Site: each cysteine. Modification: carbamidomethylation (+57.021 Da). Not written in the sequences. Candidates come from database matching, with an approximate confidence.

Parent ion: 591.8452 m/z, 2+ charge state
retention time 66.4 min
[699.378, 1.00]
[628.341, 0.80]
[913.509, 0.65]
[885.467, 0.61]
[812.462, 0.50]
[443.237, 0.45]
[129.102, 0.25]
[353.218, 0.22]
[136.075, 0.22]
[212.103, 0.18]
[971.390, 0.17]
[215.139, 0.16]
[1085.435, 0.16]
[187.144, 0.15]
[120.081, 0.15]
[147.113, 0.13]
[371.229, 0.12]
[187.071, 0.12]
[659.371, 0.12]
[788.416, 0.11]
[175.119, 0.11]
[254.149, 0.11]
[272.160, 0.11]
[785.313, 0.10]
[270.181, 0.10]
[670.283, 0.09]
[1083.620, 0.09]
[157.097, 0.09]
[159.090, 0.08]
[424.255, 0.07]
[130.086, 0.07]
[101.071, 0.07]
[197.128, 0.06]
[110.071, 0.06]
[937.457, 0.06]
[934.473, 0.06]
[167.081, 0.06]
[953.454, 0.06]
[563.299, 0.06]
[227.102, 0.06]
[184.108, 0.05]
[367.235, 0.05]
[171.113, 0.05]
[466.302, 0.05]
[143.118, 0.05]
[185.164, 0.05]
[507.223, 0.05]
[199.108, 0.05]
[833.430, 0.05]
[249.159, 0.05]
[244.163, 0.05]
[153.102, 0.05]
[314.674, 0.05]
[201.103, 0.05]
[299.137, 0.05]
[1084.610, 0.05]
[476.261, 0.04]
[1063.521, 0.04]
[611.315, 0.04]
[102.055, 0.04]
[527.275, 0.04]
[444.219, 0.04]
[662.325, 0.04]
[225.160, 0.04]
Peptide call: VGITIAPENIR (99%)
Modified residues: none
Chemical formula: C52H91N15O16
Calculated mass: 1181.6768 Da
Mass error: -0.8 ppm
Explained intensity: 55%
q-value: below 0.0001
Assigned peaks: {"175.119": "y1+", "628.341": "y5+", "314.674": "y5++", "699.378": "y6+", "812.462": "y7+", "913.509": "y8+", "1083.620": "y10+", "157.097": "b2+", "270.181": "b3+", "371.229": "b4+", "611.315": "y5-NH3+", "353.218": "b4-H2O+", "466.302": "b5-H2O+", "129.102": "a2+", "143.118": "int(GI-CO)", "171.113": "int(GI)", "187.144": "int(IT-CO)", "197.128": "int(IT-H2O)", "199.108": "int(PE-CO)", "215.139": "int(IT)", "227.102": "int(PE)", "254.149": "int(GIT-H2O)", "272.160": "int(GIT)", "102.055": "immonium E"}

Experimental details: The protein sample was treated with trypsin for digestion. Instrument and fragmentation method: Orbitrap Exploris 480, HCD.